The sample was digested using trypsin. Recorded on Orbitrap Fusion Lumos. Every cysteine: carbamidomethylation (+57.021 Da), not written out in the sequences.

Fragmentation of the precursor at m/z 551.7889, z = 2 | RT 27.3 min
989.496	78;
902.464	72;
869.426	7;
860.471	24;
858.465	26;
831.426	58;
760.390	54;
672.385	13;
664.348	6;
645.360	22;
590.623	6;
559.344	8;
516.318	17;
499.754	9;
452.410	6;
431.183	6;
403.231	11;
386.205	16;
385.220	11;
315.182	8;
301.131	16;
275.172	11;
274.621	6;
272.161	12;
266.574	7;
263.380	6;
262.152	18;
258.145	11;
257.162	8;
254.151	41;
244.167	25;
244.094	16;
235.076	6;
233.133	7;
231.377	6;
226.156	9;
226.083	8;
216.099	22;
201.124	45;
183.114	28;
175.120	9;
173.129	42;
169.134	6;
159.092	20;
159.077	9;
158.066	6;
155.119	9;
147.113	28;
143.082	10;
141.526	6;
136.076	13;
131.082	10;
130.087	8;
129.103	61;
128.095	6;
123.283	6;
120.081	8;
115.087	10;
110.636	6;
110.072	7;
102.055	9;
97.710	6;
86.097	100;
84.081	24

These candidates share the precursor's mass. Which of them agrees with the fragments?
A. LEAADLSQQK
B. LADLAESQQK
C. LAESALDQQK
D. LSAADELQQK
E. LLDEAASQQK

D; LSAADELQQK.

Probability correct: 99%
Explained peaks: 86.097 -> imm(L/I) | 989.496 -> y9 | 902.464 -> y8 | 129.103 -> y1-H2O | 831.426 -> y7 | 760.390 -> y6 | 201.124 -> b2 | 173.129 -> a2 | 254.151 -> b3-H2O | 183.114 -> b2-H2O | 147.113 -> y1 | 244.167 -> a3 | 84.081 -> imm(K-NH3) | 645.360 -> y5 | 516.318 -> y4 | 386.205 -> y3-NH3 | 272.161 -> b3 | 403.231 -> y3 | 385.220 -> y3-H2O | 275.172 -> y2 | 258.145 -> y2-NH3 | 143.082 -> AA internal | 131.082 -> SA-CO internal | 115.087 -> AA-CO internal | 102.055 -> imm(E) | 159.077 -> SA internal | 130.087 -> y1-NH3 | 257.162 -> y2-H2O